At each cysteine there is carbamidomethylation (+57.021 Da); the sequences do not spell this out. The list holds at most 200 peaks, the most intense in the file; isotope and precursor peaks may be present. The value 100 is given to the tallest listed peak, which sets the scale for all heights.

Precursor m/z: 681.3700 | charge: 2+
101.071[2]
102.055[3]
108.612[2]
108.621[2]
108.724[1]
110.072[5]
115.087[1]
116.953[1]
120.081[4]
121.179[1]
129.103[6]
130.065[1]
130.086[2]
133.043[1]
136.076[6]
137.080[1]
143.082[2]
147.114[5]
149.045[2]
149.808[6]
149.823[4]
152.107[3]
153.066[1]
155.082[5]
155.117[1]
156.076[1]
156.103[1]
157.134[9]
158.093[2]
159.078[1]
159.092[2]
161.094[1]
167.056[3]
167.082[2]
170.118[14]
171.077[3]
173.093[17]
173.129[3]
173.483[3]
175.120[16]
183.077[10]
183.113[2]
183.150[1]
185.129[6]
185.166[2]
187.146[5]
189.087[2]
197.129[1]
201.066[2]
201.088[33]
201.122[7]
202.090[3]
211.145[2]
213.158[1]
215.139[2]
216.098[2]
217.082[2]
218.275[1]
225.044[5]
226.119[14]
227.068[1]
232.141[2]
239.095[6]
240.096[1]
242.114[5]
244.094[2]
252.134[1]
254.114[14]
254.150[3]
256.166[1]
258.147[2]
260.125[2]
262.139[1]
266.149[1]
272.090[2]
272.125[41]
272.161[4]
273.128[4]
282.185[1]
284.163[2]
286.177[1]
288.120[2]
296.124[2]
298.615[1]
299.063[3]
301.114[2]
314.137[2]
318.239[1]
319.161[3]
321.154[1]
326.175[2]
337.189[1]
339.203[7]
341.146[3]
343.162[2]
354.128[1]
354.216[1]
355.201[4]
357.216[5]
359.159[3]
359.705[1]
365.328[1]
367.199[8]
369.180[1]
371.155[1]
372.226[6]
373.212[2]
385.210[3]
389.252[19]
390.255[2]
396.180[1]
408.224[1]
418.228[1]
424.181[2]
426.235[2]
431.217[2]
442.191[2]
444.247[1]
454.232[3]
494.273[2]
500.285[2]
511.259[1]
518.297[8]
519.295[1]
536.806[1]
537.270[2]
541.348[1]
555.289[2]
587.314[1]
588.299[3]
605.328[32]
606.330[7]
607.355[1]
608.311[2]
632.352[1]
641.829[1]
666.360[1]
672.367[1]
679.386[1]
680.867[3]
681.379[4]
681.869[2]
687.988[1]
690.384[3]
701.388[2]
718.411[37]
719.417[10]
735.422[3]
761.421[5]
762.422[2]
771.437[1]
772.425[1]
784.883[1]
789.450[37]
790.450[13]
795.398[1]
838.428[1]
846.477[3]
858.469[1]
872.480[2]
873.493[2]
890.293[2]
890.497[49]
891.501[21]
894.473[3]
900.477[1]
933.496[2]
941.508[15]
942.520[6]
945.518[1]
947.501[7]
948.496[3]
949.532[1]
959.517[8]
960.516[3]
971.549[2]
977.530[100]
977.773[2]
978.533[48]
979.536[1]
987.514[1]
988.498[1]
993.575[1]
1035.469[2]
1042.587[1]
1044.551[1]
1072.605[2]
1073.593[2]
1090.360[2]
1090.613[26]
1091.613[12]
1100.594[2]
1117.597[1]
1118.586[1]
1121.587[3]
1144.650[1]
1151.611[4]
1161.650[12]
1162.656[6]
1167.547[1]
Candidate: EAALSTALSEK(hib)R
Confidence: high, 90%
Mods: hydroxyisobutyrylation on K11
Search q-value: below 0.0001
From protein: Prelamin-A/C (Lmna, P48678)
Order not fixed by the main ion series: E1-A2
Assigned peaks: y1 +R = 175.120; y2 +K(hib) = 389.252; y3 +E = 518.297; y4 +S = 605.328; y5 +L = 718.411; y6 +A = 789.450; y7 +T = 890.497; y8 +S = 977.530; y9 +L = 1090.613; y10 +A = 1161.650; b2 +EA = 201.088; b3 +A = 272.125; b4 +L = 385.210; y1-NH3 = 158.093; y2-NH3 = 372.226; y3-H2O = 500.285; y4-H2O = 587.314; y4-NH3 = 588.299; y5-NH3 = 701.388; y6-H2O = 771.437; y6-NH3 = 772.425; y7-H2O = 872.480; y8-H2O = 959.517; y9-H2O = 1072.605; y9-NH3 = 1073.593; y9-H2O++ = 536.806; b2-H2O = 183.077; b3-H2O = 254.114; b4-H2O = 367.199; b5-H2O = 454.232; a1 = 102.055; a2 = 173.093; a4 = 357.216; prec-H2O++ = 672.367; internal AA-CO = 115.087; internal AA = 143.082; internal AL-CO = 157.134; internal ST-CO = 161.094; internal ST-H2O = 171.077; internal AL = 185.129; internal ST = 189.087; internal SE = 217.082; internal STA-H2O = 242.114; internal ALS-H2O = 254.150; internal AAL = 256.166; internal STA = 260.125; internal ALS = 272.161; internal TAL = 286.177; internal ALST = 373.212; internal SEK(hib) = 431.217; b2 13C = 202.090; b3 13C = 273.128; y2 13C = 390.255; y4 13C = 606.330; y5 13C = 719.417; y6 13C = 790.450; y7 13C = 891.501; y8-H2O 13C = 960.516; y8 13C = 978.533; y8 13C2 = 979.536; y9 13C = 1091.613; y10 13C = 1162.656

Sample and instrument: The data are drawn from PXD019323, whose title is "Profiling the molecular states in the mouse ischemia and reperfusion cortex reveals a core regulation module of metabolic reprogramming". The sample was sourced from Mus musculus. The digesting enzyme was trypsin. MS/MS on Q Exactive Plus, fragmentation by HCD.